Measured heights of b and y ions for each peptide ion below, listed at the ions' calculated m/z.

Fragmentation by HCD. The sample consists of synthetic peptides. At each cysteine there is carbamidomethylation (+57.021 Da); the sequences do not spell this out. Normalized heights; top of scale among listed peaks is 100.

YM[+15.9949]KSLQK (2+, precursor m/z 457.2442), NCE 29
147.113 (42) [y1];
275.171 (12) [y2];
311.106 (14) [b2];
375.713 (51) [y6(2+)];
475.287 (37) [y4];
526.233 (9) [b4];
603.382 (100) [y5];
750.418 (16) [y6];
767.376 (8) [b6]

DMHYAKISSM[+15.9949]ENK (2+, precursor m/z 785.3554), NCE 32
147.113 (15) [y1];
261.156 (20) [y2];
384.134 (100) [b3];
547.197 (31) [b4];
662.322 (33) [y11(2+)];
711.298 (14) [y6];
746.329 (12) [b6];
824.382 (21) [y7];
952.477 (24) [y8];
1023.514 (40) [y9];
1186.577 (30) [y10]

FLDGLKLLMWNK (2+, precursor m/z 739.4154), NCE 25
147.113 (39) [y1];
261.156 (84) [y2];
261.160 (84) [b2];
376.187 (25) [b3];
433.208 (27) [b4];
447.235 (51) [y3];
546.292 (26) [b5];
551.826 (70) [y9(2+)];
578.276 (51) [y4];
609.339 (100) [y10(2+)];
609.341 (100) [b10(2+)];
665.881 (38) [y11(2+)];
674.387 (12) [b6];
691.360 (33) [y5];
787.471 (27) [b7];
804.444 (55) [y6];
900.555 (46) [b8];
932.539 (59) [y7];
1031.596 (62) [b9];
1045.623 (9) [y8];
1102.644 (34) [y9];
1217.671 (98) [y10];
1217.675 (98) [b10];
1331.718 (23) [b11]

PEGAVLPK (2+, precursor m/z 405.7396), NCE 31
147.113 (44) [y1];
227.103 (23) [b2];
244.166 (100) [y2];
284.124 (13) [b3];
355.161 (21) [b4];
357.213 (16) [y7(2+)];
357.250 (7) [y3];
454.230 (33) [b5];
567.314 (17) [b6];
584.377 (25) [y6];
713.419 (47) [y7]

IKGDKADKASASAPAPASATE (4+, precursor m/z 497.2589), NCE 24
148.060 (100) [y1];
242.186 (6) [b2];
249.108 (62) [y2];
320.145 (3) [y3];
391.547 (2) [b12(3+)];
407.177 (2) [y4];
414.235 (2) [b4];
415.226 (25) [b13(3+)];
428.748 (1) [b8(2+)];
447.577 (45) [b14(3+)];
464.267 (2) [b9(2+)];
471.256 (36) [b15(3+)];
503.607 (20) [b16(3+)];
507.783 (1) [b10(2+)];
527.286 (20) [b17(3+)];
542.330 (1) [b5];
543.301 (7) [b11(2+)];
556.297 (18) [b18(3+)];
575.267 (24) [y6];
579.976 (5) [b19(3+)];
586.817 (9) [b12(2+)];
613.658 (15) [b20(3+)];
622.336 (94) [b13(2+)];
646.304 (2) [y7];
670.862 (3) [b14(2+)];
706.381 (98) [b15(2+)];
728.394 (1) [b7];
743.357 (5) [y8];
754.907 (1) [b16(2+)];
790.426 (19) [b17(2+)];
833.942 (12) [b18(2+)];
869.460 (15) [b19(2+)];
927.526 (1) [b9];
1014.558 (1) [b10];
1243.664 (1) [b13]

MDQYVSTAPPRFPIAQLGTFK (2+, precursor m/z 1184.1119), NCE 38
147.113 (35) [y1];
247.075 (24) [b2];
294.181 (32) [y2];
375.133 (100) [b3];
395.229 (10) [y3];
452.250 (23) [y4];
538.197 (36) [b4];
565.334 (9) [y5];
637.265 (7) [b5];
974.567 (6) [y9];
1121.635 (6) [y10];
1393.657 (7) [b12];
1471.842 (23) [y13];
1542.879 (7) [y14];
1730.959 (6) [y16]

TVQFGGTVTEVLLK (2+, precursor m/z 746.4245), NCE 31
147.113 (19) [y1];
201.123 (57) [b2];
260.197 (17) [y2];
329.182 (62) [b3];
373.281 (21) [y3];
472.349 (18) [y4];
476.250 (6) [b4];
533.272 (1) [b5];
582.337 (2) [y11(2+)];
590.293 (2) [b6];
601.392 (12) [y5];
646.366 (3) [y12(2+)];
691.341 (1) [b7];
702.440 (49) [y6];
801.508 (26) [y7];
959.577 (29) [y9];
1016.599 (100) [y10];
1163.667 (94) [y11];
1291.726 (21) [y12]

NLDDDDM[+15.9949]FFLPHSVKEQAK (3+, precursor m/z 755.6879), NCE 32
147.113 (16) [y1];
218.150 (10) [y2];
228.134 (40) [b2];
343.161 (7) [b3];
463.756 (14) [y8(2+)];
475.251 (8) [y4];
512.283 (34) [y9(2+)];
568.825 (10) [y10(2+)];
603.346 (17) [y5];
642.359 (14) [y11(2+)];
702.414 (9) [y6];
715.893 (7) [y12(2+)];
789.446 (31) [y7];
846.924 (10) [y14(2+)];
904.438 (11) [y15(2+)];
926.505 (11) [y8];
961.951 (22) [y16(2+)];
1019.465 (39) [y17(2+)];
1023.558 (100) [y9];
1136.642 (20) [y10];
1283.711 (12) [y11];
1430.779 (4) [y12]

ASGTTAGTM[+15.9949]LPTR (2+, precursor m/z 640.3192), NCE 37
159.076 (30) [b2];
175.119 (13) [y1];
216.098 (5) [b3];
276.167 (4) [y2];
317.146 (9) [b4];
367.697 (1) [y6(2+)];
373.219 (54) [y3];
418.193 (3) [b5];
486.303 (20) [y4];
489.230 (1) [b6];
633.339 (16) [y5];
734.387 (19) [y6];
791.408 (100) [y7];
862.445 (63) [y8];
963.493 (41) [y9];
1064.541 (2) [y10];
1121.562 (6) [y11]